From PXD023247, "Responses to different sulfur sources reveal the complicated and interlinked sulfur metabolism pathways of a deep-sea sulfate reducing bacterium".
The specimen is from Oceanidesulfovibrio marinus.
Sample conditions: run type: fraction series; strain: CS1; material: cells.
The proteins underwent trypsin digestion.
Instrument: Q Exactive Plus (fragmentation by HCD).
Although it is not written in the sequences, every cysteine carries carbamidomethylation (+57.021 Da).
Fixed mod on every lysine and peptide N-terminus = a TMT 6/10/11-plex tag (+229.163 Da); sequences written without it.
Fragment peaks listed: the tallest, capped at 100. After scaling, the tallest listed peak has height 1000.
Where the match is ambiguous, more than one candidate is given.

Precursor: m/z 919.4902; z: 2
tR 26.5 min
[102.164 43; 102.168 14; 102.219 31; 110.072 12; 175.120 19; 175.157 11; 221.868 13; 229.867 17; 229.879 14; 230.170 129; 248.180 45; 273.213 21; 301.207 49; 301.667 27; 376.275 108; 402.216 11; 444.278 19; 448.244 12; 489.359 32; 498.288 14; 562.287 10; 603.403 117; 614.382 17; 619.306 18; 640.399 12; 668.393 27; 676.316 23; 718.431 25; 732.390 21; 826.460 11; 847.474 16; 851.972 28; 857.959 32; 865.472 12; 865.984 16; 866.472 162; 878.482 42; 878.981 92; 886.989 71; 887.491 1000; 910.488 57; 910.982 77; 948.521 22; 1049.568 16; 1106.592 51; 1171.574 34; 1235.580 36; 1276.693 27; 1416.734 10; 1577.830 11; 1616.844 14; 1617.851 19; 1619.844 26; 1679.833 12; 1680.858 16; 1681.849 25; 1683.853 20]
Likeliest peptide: AM[+15.9949]NGIGTTEDNLK (very strong, 99%)
Modified residues: oxidation on M2 | Elemental formula: C71[13C]8H134N18[15N]2O27S | Calculated monoisotopic mass: 1836.9657 Da | Intensity explained: 67% | Backbone bonds with an ion: 12 of 12 | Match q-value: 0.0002 | Source protein: Rubrerythrin family protein (DQK91_17010, A0A6P1ZDZ5) | Residues: 58-70 | Protein's organism: Oceanidesulfovibrio marinus | Order not fixed by the main ion series: none
Fragment matches:
230.170: tag ion
273.213: a1
301.207: b1
376.275: y1
448.244: b2
489.359: y2
498.288: b3-64
562.287: b3
603.403: y3
619.306: b4
668.393: b5-64
718.431: y4
732.390: b5
826.460: b7-64
847.474: y5
887.491: parent-64^2+
910.488: parent-18^2+
910.982: parent-17^2+
948.521: y6
1049.568: y7
1106.592: y8
1171.574: b10-64
1235.580: b10
1276.693: y10